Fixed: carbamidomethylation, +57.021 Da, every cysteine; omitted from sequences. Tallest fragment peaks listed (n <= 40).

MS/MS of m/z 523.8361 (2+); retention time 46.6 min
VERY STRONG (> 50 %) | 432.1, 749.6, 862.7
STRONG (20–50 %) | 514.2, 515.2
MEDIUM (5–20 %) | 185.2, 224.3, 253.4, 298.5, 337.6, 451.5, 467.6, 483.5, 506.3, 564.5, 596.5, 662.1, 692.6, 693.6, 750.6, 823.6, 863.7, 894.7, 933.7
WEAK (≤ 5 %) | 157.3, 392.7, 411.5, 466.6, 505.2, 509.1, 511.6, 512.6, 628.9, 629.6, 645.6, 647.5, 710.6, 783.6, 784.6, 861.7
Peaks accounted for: y(2) +AK(+6) = 224.3; y(4) +NI = 451.5; y(5) +I = 564.5; y(6) +Q = 692.6; y(7) +G = 749.6; y(8) +L = 862.7; y(8)^2 = 432.1; y(9) +A = 933.7; y(9)^2 = 467.6; b(2) +LA = 185.2; b(3) +L = 298.5; b(5) +GQ = 483.5; b(6) +I = 596.5; b(7) +N = 710.6; b(8) +I = 823.6; b(9) +A = 894.7; b(5)-NH3 = 466.6; a(2) = 157.3; y(7) M+1 = 750.6; y(8) M+1 = 863.7
Possible identities: {"LALGQINIAK(+6)": "high"}
Theoretical neutral mass: 1045.6591 Da
Error: -1.4 ppm
Backbone bonds with an ion: 9 of 9
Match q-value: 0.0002
Protein's organism: Homo sapiens
Neutral mass: 1045.658 Da

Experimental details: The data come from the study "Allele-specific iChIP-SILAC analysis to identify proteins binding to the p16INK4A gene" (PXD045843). This one is from Homo sapiens. The digesting enzyme was trypsin. Fragmentation by CID; spectra measured on LTQ Orbitrap Velos. Fragment m/z values are accurate only to about 0.5.